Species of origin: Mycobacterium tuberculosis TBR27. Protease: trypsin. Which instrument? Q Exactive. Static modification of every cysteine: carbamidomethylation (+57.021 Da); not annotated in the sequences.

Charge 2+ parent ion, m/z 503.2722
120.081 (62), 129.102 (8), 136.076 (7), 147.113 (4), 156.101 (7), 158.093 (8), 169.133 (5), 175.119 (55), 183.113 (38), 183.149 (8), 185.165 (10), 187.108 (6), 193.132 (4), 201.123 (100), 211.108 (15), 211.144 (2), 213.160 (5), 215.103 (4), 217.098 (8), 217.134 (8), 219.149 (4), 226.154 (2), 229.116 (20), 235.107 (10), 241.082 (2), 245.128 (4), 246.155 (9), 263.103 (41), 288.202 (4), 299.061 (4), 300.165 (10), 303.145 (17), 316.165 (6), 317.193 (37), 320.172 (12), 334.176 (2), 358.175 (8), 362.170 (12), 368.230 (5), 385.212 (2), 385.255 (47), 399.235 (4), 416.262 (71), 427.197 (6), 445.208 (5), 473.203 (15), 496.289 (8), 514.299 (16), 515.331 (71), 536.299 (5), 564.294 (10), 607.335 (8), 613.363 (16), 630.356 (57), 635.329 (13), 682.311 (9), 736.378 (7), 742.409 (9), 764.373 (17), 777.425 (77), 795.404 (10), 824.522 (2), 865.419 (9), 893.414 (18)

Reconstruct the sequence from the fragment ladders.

Precursor m/z 503.2722, charge 2+, neutral mass 1004.530 Da.

Reading the y ions from the C-terminus, with water plus a proton (19.018) as the start:
y1 175.119: +156.101 = R
y2 246.155: +71.036 = A
y3 317.193: +71.038 = A
y4 416.262: +99.069 = V
y5 515.331: +99.069 = V
y6 630.356: +115.025 = D
y7 777.425: +147.069 = F
What is left from the last y ion to MH+: 228.11 = maybe D + L/I, or E + V, or M + P; order not shown

Partial sequence: [228.11 Da]FDVVAAR.

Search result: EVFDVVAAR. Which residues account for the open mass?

228.11: EV, 228.111 by calculation
The peptide's calculated mass is 1004.529 Da.

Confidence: 0.99
Ion assignments: 120.081: F immonium, 158.093: y1-NH3, 175.119: y1, 187.108: DV-CO internal, 201.123: a2, 211.108: b2-H2O, 215.103: DV internal, 229.116: b2, 235.107: FD-CO internal, 246.155: y2, 263.103: FD internal, 300.165: y3-NH3, 317.193: y3, 358.175: b3-H2O, 362.170: VFD internal, 385.212: DVVA internal, 399.235: y4-NH3, 416.262: y4, 473.203: b4-H2O, 515.331: y5, 630.356: y6, 777.425: y7
Probably mixed in: YRPFAEEVEPIR (3+, m/z 502.60): 288.202: y2, 320.172: b2, 385.255: y3, 514.299: y4, 564.294: b4, 613.363: y5, 635.329: b5, 742.409: y6, 764.373: b6, 893.414: b7